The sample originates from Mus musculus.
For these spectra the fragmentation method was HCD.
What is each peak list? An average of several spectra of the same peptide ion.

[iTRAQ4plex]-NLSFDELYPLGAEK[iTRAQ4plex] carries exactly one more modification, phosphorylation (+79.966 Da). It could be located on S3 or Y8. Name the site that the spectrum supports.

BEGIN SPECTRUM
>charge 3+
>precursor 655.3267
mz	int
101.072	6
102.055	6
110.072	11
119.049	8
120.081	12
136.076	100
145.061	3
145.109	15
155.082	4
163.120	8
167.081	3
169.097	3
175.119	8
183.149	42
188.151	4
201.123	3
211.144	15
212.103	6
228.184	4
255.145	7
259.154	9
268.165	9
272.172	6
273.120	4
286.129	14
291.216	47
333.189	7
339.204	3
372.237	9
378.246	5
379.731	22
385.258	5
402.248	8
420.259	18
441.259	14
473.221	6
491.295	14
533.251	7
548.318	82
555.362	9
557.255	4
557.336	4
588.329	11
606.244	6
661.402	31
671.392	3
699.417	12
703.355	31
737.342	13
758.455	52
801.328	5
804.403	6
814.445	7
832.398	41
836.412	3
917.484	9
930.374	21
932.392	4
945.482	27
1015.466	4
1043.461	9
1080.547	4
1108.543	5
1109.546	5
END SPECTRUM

The modification must be on S3, not on Y8, to fit b5 at 801.328, b6 at 930.374 and b7 at 1043.461. The answer is S3, corresponding to [iTRAQ4plex]-NLS[Phospho]FDELYPLGAEK[iTRAQ4plex].

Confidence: 99%
Matched peaks:
E immonium: 102.055
F immonium: 120.081
Y immonium: 136.076
whole tag: 145.109
internal PL-CO: 183.149
internal PL: 211.144
b1: 259.154
internal PLG: 268.165
y1: 291.216
internal PLGA: 339.204
b2: 372.237
y6 2+: 379.731
y2-H2O: 402.248
y2: 420.259
b3-H3PO4: 441.259
y3: 491.295
y4: 548.318
b4-H3PO4: 588.329
y5: 661.402
b5-H3PO4: 703.355
y6: 758.455
b5: 801.328
b6-H3PO4: 832.398
b6: 930.374
b7-H3PO4: 945.482
a7: 1015.466
b7: 1043.461
b8-H3PO4: 1108.543
b8-H3PO4 isotope: 1109.546